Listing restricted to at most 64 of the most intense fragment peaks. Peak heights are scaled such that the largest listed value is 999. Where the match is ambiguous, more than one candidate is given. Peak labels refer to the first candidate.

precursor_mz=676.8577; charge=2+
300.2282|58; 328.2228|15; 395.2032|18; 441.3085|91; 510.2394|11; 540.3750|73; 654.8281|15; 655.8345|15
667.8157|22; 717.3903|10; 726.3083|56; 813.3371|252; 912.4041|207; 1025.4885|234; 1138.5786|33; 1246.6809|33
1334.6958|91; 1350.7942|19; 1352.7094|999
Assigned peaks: 1352.7094 [p], 813.3371 [y7], 1025.4885 [y9], 912.4041 [y8], 441.3085 [b3], 540.3750 [b4], 300.2282 [a2], 726.3083 [y6], 1138.5786 [y10], 395.2032 [y3], 328.2228 [b2]
Hits:
* K[hydroxyisobutyryl]LLVSSEDYGR	0.90
Modifications: hydroxyisobutyrylation on K1 | Chemical formula: C59H97N15O21 | Calculated mass: 1351.6983 Da | Matched intensity: 90% | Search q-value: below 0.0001 | Source protein: Spectrin alpha chain, non-erythrocytic 1 (Sptan1, P16546) | Observed mass: 1351.701 Da | Residues the ladder does not order: S6-D8, Y9-R11

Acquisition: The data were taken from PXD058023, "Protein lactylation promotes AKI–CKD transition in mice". The origin of the sample is Mus musculus. Recorded for this sample: material: kidney. The digest was prepared with trypsin. Instrument | timsTOF Pro. Charge deconvolution was applied to those fragments whose charge was readable.